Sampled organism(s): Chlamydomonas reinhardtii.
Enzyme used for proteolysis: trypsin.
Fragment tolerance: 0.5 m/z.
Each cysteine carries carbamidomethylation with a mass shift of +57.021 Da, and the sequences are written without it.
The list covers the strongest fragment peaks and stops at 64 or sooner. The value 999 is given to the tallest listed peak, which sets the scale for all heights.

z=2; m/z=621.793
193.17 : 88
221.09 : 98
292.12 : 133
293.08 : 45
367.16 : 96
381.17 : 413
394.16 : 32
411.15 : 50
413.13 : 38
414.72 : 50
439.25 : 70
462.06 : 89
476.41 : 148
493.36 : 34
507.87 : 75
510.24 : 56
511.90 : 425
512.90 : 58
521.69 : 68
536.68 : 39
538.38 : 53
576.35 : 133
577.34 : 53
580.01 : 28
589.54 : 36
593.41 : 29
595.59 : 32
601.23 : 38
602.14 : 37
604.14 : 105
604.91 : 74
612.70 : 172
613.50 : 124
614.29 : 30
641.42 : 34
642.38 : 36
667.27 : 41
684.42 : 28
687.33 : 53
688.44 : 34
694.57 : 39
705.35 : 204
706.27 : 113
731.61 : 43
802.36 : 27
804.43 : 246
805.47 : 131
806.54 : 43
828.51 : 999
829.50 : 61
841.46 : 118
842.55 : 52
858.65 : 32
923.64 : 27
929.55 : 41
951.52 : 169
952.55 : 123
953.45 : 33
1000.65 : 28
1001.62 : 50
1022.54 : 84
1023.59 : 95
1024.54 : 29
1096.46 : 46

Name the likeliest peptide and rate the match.
GYAFVEYEHK (almost certain)

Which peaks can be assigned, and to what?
{"y(8)^2+": 511.90, "y(6)": 804.43, "y(5)": 705.35, "precursor-H2O^2+": 612.70, "y(7)": 951.52, "y(7)^2+": 476.41, "y(4)": 576.35, "b(3)": 292.12, "y(6) M+1": 805.47, "y(7) M+1": 952.55, "y(5) M+1": 706.27, "b(2)": 221.09, "a(2)": 193.17, "y(8)": 1022.54, "b(4)": 439.25, "b(5)": 538.38, "y(5)-H2O": 687.33, "y(4) M+1": 577.34, "a(4)": 411.15, "b(9)": 1096.46, "b(6)": 667.27, "y(3)": 413.13, "y(9)^2+": 593.41}